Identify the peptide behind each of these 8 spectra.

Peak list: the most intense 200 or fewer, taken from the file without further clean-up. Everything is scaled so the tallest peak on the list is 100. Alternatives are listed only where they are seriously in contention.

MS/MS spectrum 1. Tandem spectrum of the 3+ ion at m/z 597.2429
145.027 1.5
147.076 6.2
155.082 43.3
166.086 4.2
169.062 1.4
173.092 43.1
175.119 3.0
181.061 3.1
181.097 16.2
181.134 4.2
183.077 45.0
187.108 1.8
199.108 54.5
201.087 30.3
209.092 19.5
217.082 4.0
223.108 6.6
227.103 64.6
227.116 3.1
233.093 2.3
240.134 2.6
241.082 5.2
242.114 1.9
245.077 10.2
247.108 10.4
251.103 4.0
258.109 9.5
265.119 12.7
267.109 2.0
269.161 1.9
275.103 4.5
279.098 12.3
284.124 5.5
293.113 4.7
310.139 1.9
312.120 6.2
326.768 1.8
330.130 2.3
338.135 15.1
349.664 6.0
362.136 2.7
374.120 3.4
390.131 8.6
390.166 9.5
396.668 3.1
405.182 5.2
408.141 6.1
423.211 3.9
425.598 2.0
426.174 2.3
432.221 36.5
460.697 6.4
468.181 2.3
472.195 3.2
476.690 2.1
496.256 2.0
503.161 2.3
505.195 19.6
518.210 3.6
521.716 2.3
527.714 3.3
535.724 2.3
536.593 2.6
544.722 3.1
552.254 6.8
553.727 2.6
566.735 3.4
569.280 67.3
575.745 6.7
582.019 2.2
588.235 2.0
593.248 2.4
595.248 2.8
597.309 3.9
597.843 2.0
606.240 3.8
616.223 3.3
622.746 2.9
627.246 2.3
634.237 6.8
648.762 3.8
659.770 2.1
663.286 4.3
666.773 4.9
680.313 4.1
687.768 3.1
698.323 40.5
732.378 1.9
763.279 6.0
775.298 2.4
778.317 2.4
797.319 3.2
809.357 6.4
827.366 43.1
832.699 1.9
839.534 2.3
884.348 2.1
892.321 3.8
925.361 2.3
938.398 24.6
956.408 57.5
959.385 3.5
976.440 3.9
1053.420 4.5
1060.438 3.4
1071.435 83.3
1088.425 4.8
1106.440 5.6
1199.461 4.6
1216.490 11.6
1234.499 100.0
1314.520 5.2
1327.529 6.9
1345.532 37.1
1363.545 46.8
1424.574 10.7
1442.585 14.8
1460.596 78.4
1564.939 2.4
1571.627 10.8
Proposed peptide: EAEPEYDEEEHREQ (confidence 0.99)
Calculated monoisotopic mass: 1788.7075 Da
From protein: Vitellogenin-6 (vit-6, P18948)
Cleavage: one end was not made by the enzyme
Fragment matches:
y1: 147.08
a2: 173.09
b2-H2O: 183.08
int(EP-CO): 199.11
b2: 201.09
int(EP-H2O): 209.09
int(DE-CO): 217.08
int(EP): 227.10
int(DE): 245.08
int(YD-CO): 251.10
y2-H2O: 258.11
int(EY-CO): 265.12
int(EH): 267.11
int(EY-H2O): 275.10
int(YD): 279.10
int(EY): 293.11
b3-H2O: 312.12
b3: 330.13
y5²⁺: 349.66
int(DEE): 374.12
int(EYD-H2O): 390.13
int(PEY): 390.17
y6-H2O²⁺: 405.18
int(EYD): 408.14
int(EHR): 423.21
y3: 432.22
int(DEEE): 503.16
int(PEYD): 505.20
y4-NH3: 552.25
y4: 569.28
int(PEYDE): 634.24
y5-H2O: 680.31
y5: 698.32
int(PEYDEE): 763.28
y6-H2O: 809.36
y6: 827.37
y7-H2O: 938.40
y7: 956.41
y8-H2O: 1053.42
y8: 1071.44
y9-H2O: 1216.49
y9: 1234.50
y10-H2O: 1345.53
y10: 1363.55
y11-H2O: 1442.59
y11: 1460.60
y12-H2O: 1571.63

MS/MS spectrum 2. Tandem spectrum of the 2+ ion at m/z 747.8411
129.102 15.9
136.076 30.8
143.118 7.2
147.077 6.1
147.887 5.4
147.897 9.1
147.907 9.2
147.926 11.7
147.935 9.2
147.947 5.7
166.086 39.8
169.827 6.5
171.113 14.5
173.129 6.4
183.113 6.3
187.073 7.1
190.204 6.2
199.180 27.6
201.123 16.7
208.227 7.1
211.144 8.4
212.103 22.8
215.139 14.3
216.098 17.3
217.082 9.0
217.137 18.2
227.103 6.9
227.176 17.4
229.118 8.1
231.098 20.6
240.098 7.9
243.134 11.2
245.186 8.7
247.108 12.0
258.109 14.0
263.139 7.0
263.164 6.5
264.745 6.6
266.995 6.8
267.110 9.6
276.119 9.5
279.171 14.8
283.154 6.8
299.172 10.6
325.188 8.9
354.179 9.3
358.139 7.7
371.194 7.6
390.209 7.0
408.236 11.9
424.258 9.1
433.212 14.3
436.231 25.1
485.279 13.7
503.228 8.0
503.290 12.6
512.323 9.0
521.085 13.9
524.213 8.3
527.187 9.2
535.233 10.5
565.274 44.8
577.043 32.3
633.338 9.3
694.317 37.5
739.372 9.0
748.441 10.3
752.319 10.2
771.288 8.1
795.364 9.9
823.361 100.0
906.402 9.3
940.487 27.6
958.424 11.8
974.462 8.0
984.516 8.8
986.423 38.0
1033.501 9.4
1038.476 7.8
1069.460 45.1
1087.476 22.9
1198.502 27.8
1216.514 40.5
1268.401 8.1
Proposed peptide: AVQHEEEYTELF (confidence 0.99)
Calculated monoisotopic mass: 1493.6674 Da
From protein: Propionyl-CoA carboxylase beta chain, mitochondrial (pccb-1, Q20676)
Cleavage: one end was not made by the enzyme
Fragment matches:
immonium Y: 136.08
a2: 143.12
y1: 166.09
b2: 171.11
int(EL-CO): 215.14
int(TE): 231.10
int(EL): 243.13
int(HE): 267.11
y2: 279.17
b3: 299.17
a4: 408.24
b4: 436.23
int(QHEE): 524.21
b9-H2O²⁺: 535.23
b5: 565.27
b6: 694.32
a7: 795.36
b7: 823.36
a8: 958.42
b8: 986.42
b9-H2O: 1069.46
b9: 1087.48
b10-H2O: 1198.50
b10: 1216.51

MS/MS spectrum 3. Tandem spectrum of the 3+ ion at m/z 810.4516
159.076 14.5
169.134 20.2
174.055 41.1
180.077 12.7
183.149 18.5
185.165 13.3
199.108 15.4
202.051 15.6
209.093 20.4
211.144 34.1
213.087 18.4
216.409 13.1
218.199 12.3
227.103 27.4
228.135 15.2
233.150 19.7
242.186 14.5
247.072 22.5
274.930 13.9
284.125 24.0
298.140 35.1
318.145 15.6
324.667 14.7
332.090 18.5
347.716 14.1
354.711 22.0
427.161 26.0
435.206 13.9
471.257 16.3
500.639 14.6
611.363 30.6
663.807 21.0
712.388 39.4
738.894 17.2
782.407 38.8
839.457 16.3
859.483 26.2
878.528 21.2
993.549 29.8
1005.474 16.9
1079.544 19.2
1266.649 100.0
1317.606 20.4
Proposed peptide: GLVRGQPVADTGDPIKIPVGPETL (confidence 0.90)
Calculated monoisotopic mass: 2428.3326 Da
From protein: ATP synthase subunit beta, mitochondrial (atp-2, P46561)
Cleavage: one end was not made by the enzyme
Fragment matches:
y2: 233.15
a3: 242.19
int(GPE): 284.13
b7²⁺: 354.71
b6: 611.36
y7: 712.39
b15²⁺: 738.89
b17²⁺: 859.48
b9: 878.53
b10: 993.55
b13: 1266.65

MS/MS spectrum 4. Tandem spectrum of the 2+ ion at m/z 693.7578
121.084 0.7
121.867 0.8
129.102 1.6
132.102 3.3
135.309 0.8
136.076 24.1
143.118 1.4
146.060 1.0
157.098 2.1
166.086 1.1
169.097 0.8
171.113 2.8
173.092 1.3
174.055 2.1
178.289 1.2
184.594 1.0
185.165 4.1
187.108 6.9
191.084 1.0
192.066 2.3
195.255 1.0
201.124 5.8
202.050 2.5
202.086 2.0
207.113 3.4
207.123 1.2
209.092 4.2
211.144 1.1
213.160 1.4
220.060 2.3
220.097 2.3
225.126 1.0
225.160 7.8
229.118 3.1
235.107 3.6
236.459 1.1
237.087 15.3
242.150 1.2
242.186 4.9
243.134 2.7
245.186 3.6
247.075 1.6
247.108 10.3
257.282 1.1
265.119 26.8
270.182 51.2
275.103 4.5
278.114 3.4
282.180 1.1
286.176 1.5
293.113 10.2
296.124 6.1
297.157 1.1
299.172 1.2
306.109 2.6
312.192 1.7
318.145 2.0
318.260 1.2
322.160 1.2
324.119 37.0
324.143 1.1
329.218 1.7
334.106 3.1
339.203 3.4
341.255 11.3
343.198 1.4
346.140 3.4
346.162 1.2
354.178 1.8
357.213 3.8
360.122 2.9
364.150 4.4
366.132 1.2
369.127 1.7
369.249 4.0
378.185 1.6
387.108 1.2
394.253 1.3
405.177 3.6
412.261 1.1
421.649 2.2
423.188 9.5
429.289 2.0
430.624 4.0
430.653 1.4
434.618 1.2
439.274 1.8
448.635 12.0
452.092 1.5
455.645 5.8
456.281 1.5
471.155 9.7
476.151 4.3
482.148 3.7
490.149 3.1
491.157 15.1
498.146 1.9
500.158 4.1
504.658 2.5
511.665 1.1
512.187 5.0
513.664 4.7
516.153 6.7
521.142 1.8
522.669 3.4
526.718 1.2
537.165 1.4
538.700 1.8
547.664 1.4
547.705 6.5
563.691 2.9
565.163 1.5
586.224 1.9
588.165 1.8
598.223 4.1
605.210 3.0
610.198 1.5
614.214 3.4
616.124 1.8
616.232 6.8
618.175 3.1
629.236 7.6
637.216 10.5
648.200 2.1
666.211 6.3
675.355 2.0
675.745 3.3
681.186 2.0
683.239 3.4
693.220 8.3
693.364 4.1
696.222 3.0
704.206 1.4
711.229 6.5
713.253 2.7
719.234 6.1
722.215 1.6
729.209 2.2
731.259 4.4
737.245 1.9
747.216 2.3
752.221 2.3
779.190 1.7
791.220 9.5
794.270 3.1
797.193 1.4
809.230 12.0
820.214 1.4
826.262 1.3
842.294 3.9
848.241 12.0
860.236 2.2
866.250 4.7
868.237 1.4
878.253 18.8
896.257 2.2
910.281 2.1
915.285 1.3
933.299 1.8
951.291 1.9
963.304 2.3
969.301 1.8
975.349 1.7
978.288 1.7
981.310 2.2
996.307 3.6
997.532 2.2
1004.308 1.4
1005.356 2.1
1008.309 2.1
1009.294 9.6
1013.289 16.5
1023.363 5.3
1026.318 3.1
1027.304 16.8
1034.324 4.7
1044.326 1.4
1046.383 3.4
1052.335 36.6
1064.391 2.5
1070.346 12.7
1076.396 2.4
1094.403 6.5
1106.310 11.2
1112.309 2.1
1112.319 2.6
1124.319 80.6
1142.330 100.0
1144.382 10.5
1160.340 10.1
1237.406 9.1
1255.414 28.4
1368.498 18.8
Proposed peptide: EYAYEDSMDLL, carrying a calcium ion in place of two protons (+37.947 Da) at an undetermined site (confidence 0.90)
From protein: Probable citrate synthase, mitochondrial (cts-1, P34575)
Fragment matches:
y1: 132.10
immonium Y: 136.08
int(DL-CO): 201.12
int(YA-CO): 207.11
int(DL): 229.12
int(YA): 235.11
y2: 245.19
int(MD): 247.08
a2: 265.12
b2-H2O: 275.10
b2: 293.11
int(SMD): 334.11
b3-H2O: 346.14
b3: 364.15
y6-H2O: 713.25
y6: 731.26
b6-H2O: 791.22
b6: 809.23
y7-H2O: 842.29
b7-H2O: 878.25
b7: 896.26
y8-H2O: 1005.36
b8-H2O: 1009.29
y8: 1023.36
b8: 1027.30
y9-H2O: 1076.40
y9: 1094.40
b9-H2O: 1124.32
b9: 1142.33
b10-H2O: 1237.41
b10: 1255.41

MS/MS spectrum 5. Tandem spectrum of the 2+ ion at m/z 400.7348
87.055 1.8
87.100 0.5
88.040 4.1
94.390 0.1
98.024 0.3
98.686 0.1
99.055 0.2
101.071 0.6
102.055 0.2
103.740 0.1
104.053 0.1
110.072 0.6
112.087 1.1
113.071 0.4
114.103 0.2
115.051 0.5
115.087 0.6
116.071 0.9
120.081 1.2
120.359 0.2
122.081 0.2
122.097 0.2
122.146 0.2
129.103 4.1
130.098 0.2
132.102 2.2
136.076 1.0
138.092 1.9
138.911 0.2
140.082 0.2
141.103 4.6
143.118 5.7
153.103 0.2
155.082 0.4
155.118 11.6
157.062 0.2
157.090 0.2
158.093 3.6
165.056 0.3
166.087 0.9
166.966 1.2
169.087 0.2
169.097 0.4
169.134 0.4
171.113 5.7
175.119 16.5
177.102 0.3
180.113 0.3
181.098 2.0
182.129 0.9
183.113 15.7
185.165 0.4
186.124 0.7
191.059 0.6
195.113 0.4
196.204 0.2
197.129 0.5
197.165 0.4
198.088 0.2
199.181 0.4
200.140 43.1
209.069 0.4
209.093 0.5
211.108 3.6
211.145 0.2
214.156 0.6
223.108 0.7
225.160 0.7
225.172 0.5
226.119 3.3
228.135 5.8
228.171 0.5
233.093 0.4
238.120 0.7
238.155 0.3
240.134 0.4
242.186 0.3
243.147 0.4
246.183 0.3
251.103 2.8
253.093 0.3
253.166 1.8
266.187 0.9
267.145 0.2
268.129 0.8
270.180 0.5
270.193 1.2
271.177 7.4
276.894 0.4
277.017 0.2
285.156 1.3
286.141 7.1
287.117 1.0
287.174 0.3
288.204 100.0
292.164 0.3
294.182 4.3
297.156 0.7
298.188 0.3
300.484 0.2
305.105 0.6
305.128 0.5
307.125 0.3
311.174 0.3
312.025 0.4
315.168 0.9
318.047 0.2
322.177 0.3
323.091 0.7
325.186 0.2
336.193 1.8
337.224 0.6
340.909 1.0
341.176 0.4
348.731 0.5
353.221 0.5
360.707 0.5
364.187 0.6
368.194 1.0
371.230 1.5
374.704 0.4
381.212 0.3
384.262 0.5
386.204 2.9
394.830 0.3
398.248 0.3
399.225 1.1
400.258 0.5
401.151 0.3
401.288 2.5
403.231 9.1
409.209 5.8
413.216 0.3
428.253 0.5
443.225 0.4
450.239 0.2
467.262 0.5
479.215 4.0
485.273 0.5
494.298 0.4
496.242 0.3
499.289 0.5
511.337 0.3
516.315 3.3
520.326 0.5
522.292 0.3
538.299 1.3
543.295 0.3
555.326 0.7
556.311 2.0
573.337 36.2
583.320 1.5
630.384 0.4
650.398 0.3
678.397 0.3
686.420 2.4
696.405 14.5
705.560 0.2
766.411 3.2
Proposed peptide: NLGLDIR (confidence 0.99)
Calculated monoisotopic mass: 799.4552 Da
From protein: Glutamate dehydrogenase (gdh-1, Q23621)
Cleavage: one end was not made by the enzyme
Fragment matches:
a1: 87.06
immonium D: 88.04
immonium R-NH3: 112.09
int(LG-CO): 143.12
y1-NH3: 158.09
int(LG): 171.11
y1: 175.12
a2: 200.14
b2-NH3: 211.11
b2: 228.14
b3-H2O: 267.15
b3-NH3: 268.13
y2-H2O: 270.19
y2-NH3: 271.18
b3: 285.16
int(GLD): 286.14
y5²⁺: 287.17
y2: 288.20
b4-NH3: 381.21
y3-NH3: 386.20
int(LGLD): 399.23
y3: 403.23
b5-NH3: 496.24
y4-NH3: 499.29
y4: 516.32
y5-H2O: 555.33
y5-NH3: 556.31
y5: 573.34
y6: 686.42

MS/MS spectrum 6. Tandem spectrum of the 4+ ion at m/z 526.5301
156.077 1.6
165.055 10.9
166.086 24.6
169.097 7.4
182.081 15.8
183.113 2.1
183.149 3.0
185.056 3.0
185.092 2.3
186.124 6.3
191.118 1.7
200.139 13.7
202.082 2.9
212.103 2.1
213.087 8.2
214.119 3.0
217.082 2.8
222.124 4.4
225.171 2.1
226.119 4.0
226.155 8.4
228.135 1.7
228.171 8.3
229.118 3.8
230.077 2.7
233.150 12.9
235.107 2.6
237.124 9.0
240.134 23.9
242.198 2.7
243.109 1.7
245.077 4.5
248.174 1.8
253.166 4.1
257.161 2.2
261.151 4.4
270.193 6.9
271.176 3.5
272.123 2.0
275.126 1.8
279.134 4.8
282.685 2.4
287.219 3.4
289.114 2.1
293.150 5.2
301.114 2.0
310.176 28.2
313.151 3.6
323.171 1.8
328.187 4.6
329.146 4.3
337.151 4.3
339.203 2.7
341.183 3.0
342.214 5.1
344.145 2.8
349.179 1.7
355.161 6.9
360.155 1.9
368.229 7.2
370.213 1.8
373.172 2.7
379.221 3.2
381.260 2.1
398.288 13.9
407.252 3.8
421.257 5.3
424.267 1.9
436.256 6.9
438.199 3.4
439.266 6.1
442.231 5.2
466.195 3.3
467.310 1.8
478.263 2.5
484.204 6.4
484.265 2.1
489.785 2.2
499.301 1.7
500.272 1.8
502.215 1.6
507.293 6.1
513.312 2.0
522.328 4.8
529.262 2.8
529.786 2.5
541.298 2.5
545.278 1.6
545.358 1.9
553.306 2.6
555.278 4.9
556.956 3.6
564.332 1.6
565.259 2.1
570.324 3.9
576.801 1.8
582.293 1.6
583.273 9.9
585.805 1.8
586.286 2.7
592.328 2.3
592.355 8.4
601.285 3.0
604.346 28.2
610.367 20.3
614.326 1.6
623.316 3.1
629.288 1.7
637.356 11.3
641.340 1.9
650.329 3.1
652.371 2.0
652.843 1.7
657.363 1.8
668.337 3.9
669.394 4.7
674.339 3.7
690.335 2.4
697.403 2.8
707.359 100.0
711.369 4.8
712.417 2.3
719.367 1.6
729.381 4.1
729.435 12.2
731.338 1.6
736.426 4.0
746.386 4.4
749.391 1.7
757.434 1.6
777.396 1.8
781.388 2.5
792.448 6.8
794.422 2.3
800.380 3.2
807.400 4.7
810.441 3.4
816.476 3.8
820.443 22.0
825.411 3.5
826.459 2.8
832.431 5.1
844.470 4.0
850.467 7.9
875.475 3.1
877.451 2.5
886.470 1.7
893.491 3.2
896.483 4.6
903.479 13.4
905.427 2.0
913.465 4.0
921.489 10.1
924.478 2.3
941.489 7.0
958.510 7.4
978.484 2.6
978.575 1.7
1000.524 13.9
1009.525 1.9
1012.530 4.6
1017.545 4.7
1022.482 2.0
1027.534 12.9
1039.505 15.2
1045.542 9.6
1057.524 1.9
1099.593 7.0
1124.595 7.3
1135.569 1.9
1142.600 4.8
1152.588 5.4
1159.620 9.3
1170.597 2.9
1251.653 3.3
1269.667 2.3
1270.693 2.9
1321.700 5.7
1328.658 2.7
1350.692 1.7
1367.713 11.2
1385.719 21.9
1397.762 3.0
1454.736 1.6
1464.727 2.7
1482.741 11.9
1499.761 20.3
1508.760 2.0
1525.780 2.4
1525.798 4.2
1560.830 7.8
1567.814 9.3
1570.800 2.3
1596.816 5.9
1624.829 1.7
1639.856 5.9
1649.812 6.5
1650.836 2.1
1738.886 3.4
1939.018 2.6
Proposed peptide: RLKPDFSNSPKDNPAAKAF (confidence 0.99)
Calculated monoisotopic mass: 2102.0909 Da
Cleavage: one end was not made by the enzyme
Fragment matches:
y1: 166.09
y3²⁺: 183.11
y2: 237.12
int(PAA): 240.13
a2: 242.20
b4²⁺: 248.17
b2-NH3: 253.17
b2: 270.19
int(AAK): 271.18
int(SNS): 289.11
int(KPD): 341.18
int(AAKA): 342.21
int(PDF): 360.16
int(PAAK): 368.23
b6-H2O²⁺: 370.21
b6²⁺: 379.22
b3-NH3: 381.26
b3: 398.29
y4: 436.26
int(PAAKA): 439.27
y5: 507.29
y10²⁺: 529.79
b5-H2O: 592.36
y6: 604.35
b5: 610.37
int(PKDNPA): 623.32
b6: 757.43
a7: 816.48
b7-H2O: 826.46
b7: 844.47
b8-NH3: 941.49
b8: 958.51
a9: 1017.55
b9-H2O: 1027.53
b9: 1045.54
b10-H2O: 1124.60
b10: 1142.60
b11: 1270.69
y13-H2O: 1328.66
b12-H2O: 1367.71
b12: 1385.72
b13-NH3: 1482.74
b13: 1499.76
b14: 1596.82
b15-NH3: 1650.84
b16: 1738.89

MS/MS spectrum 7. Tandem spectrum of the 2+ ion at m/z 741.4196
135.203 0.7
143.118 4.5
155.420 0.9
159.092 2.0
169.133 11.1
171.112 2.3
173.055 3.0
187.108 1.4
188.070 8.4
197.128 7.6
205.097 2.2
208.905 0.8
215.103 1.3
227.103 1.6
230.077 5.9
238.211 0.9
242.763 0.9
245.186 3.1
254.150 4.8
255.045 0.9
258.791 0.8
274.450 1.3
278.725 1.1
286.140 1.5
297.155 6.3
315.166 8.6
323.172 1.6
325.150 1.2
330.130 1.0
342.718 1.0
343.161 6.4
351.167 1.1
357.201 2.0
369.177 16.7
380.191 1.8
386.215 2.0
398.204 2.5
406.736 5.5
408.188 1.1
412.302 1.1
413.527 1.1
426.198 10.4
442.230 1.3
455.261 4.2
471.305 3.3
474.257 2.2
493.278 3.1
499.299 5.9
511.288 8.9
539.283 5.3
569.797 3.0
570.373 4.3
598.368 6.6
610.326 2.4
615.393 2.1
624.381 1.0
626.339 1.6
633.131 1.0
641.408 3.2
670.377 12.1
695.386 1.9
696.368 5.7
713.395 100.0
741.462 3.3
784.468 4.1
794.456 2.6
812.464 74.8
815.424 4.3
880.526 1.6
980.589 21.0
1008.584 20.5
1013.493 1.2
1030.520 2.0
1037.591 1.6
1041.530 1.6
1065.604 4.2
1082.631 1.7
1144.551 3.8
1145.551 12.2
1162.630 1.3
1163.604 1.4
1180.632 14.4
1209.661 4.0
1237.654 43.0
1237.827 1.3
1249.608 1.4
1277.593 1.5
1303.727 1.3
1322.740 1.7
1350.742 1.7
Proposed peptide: RTGAIVDVPVGDGLL (confidence 0.99)
Calculated monoisotopic mass: 1480.8249 Da
From protein: ATP synthase subunit alpha, mitochondrial (atp-1, Q9XXK1)
Cleavage: one end was not made by the enzyme
Fragment matches:
int(GL-CO): 143.12
int(VP-CO): 169.13
int(GL): 171.11
int(GD): 173.06
int(VD-CO): 187.11
int(VP): 197.13
int(VD): 215.10
int(GDG): 230.08
y2: 245.19
int(PVG): 254.15
int(DGL): 286.14
int(GDGL): 343.16
b7²⁺: 357.20
int(PVGD): 369.18
b4: 386.22
b8²⁺: 406.74
int(PVGDG): 426.20
b9²⁺: 455.26
a5: 471.31
y5: 474.26
b5: 499.30
int(PVGDGL): 539.28
a6: 570.37
b6: 598.37
b13-H2O²⁺: 610.33
y7: 670.38
b7-H2O: 695.39
b7-NH3: 696.37
b7: 713.40
a8: 784.47
b8-H2O: 794.46
b8: 812.46
a10: 980.59
b10: 1008.58
b11: 1065.60
b12-H2O: 1162.63
b12-NH3: 1163.60
b12: 1180.63
a13: 1209.66
b13: 1237.65
a14: 1322.74
b14: 1350.74

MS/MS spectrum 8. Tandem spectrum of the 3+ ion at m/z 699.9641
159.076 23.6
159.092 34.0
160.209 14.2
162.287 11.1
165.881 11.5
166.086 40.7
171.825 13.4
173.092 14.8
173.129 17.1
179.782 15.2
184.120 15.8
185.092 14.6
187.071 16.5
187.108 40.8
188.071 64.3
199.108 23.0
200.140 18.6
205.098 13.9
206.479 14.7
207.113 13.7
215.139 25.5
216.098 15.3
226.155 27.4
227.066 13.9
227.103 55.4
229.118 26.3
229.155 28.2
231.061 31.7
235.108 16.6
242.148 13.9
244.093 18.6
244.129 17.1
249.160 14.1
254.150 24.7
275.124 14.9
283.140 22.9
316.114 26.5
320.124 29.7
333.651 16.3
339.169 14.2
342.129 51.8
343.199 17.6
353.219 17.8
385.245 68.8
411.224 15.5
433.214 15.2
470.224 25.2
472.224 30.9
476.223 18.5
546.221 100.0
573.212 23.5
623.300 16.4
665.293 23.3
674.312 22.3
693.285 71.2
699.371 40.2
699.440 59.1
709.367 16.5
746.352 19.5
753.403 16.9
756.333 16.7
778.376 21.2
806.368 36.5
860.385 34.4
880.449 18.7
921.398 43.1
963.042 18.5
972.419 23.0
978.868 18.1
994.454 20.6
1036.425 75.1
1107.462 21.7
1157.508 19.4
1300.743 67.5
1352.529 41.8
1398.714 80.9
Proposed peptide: DEREYIDDAEDAKPEDW picked at isotope +2 (confidence 0.99)
Calculated monoisotopic mass: 2094.8654 Da
From protein: Calreticulin (crt-1, P27798)
Fragment matches:
immonium W: 159.09
y1: 205.10
b2-H2O: 227.07
int(DAE): 316.11
y2: 320.12
int(PED): 342.13
int(KPED): 470.22
y4: 546.22
a5: 665.29
y5: 674.31
b5: 693.29
a6: 778.38
b6: 806.37
y7: 860.39
b7: 921.40
b8: 1036.43
b9: 1107.46

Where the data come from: The specimen is from Caenorhabditis elegans. The protease here was chymotrypsin.